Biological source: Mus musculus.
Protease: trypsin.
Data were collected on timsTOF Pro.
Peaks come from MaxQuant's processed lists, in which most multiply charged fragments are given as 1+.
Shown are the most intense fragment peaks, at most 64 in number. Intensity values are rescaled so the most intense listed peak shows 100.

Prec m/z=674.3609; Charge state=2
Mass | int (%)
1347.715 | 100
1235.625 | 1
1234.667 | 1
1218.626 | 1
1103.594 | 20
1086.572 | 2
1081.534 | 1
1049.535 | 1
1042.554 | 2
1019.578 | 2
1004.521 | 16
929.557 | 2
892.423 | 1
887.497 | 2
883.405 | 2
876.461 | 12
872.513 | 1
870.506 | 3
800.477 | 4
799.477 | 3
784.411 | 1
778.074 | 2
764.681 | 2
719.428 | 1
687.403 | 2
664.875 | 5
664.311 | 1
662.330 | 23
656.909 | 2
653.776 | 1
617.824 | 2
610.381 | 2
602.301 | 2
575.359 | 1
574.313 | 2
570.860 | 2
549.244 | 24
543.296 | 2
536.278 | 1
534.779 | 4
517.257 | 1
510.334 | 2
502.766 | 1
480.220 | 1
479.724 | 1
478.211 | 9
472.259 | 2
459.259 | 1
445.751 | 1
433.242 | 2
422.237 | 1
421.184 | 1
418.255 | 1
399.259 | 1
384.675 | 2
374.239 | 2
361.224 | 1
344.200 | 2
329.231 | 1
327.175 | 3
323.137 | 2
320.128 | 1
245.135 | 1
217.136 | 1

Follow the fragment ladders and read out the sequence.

The 2+ precursor at m/z 674.3609 corresponds to a neutral mass of 1346.707 Da.

We read the y series from the C-terminus, starting from water plus a proton (19.018):
y? 421.184: +402.166 = an unresolved gap
y? 478.211: +57.027 = G
y? 549.244: +71.033 = A
y? 662.330: +113.086 = L/I
y? 876.461: +214.131 = a mass that would fit L/I + T
y? 1004.521: +128.060 = Q
y? 1103.594: +99.073 = V
Last y ion to MH+: 244.12 = a mass that would fit F + P, or L/I + M

From the N-terminus, the b series, with one proton (1.007) as its origin:
b2 245.135: +244.128 = a mass that would fit F + P, or L/I + M
b3 344.200: +99.065 = V
b4 472.259: +128.059 = Q
b? 799.477: +327.218 = an unresolved gap
b? 870.506: +71.029 = A
b? 1042.554: +172.048 = a mass that would fit D + G
Last b ion to MH+ minus water: 287.15 = a mass that would fit M + R

Joining the ladders at b 1042.554 and y 421.184: 115.02 = D

Putting the steps together: <244.128>VQ<214.131>LAGD<287.15>. This is not a full sequence. Leu and Ile weigh the same, so both are written L.

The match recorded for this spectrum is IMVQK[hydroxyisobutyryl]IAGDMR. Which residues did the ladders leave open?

244.128 = IM (calculated 244.125)
214.131 = K[hydroxyisobutyryl] (calculated 214.132)
287.15 = MR (calculated 287.142)
Total: 1346.705 Da calculated, 1346.707 Da from the precursor.

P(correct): 90%
Peak annotations: 1347.715 (precursor), 549.244 (y5), 662.330 (y6), 1103.594 (y9), 1004.521 (y8), 876.461 (y7), 478.211 (y4), 799.477 (b6), 870.506 (b7), 344.200 (b3), 1042.554 (b9), 1086.572 (y9-NH3), 472.259 (b4), 617.824 (y10²⁺), 543.296 (y9-H2O²⁺), 217.136 (a2), 245.135 (b2), 399.259 (int. K[hydroxyisobutyryl]IA), 421.184 (y3), 502.766 (y8²⁺)